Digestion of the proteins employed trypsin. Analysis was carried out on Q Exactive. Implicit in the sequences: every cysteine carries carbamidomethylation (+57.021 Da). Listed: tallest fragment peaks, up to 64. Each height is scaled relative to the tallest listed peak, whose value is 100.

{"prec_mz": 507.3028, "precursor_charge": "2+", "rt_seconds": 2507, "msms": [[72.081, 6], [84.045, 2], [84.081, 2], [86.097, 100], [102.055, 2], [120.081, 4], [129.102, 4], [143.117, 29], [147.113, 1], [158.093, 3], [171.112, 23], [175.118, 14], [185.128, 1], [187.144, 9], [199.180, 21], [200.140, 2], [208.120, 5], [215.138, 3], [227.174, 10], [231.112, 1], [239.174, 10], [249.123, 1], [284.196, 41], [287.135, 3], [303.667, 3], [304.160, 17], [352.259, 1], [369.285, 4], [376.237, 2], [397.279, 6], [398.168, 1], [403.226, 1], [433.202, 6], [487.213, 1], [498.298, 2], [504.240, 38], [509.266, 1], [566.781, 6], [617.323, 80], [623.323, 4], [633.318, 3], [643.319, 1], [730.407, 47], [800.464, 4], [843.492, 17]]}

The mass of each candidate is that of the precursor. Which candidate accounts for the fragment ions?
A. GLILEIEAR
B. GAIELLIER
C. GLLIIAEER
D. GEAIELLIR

Best fit: C

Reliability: high
Identified fragments:
E-H2O immonium: 84.045
L/I immonium: 86.097
E immonium: 102.055
a2: 143.117
y1-NH3: 158.093
b2: 171.112
y1: 175.118
internal IA: 185.128
internal LL-CO: 199.180
internal LL: 227.174
b3: 284.196
y2-NH3: 287.135
y2: 304.160
a4: 369.285
b4: 397.279
y3: 433.202
y4-NH3: 487.213
precursor-H2O²⁺: 498.298
y4: 504.240
y5: 617.323
y6: 730.407
y7: 843.492